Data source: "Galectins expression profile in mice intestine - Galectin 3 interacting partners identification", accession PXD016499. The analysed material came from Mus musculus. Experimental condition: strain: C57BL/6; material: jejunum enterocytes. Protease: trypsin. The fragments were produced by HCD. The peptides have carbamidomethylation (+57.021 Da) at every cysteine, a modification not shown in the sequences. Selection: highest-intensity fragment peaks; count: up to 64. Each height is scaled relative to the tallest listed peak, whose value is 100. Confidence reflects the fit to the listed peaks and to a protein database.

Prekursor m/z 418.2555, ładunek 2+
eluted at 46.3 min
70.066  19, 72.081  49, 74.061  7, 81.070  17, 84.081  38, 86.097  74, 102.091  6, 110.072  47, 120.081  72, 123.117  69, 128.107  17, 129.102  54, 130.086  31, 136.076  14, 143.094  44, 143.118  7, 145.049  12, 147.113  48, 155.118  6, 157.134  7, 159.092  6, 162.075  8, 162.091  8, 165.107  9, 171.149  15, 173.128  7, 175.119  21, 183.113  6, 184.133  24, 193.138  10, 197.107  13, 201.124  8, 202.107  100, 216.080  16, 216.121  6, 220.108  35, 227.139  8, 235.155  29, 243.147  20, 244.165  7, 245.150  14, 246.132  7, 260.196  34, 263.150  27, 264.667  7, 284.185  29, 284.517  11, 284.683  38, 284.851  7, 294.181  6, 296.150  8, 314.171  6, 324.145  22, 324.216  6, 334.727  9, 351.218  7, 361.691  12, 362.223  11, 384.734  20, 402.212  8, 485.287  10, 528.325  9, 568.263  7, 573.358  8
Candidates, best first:
* (+26.02)-VHVVDLK (50%)
Measured neutral mass: 834.496 Da
Annotated peaks: 86.097 (L/I immonium) | 129.102 (y1-H2O+) | 72.081 (V immonium) | 147.113 (y1+) | 110.072 (H immonium) | 84.081 (K-NH3 immonium) | 260.196 (y2+) | 130.086 (y1-NH3+) | 235.155 (a2+) | 263.150 (b2+) | 573.358 (y5+) | 314.171 (int. VVD)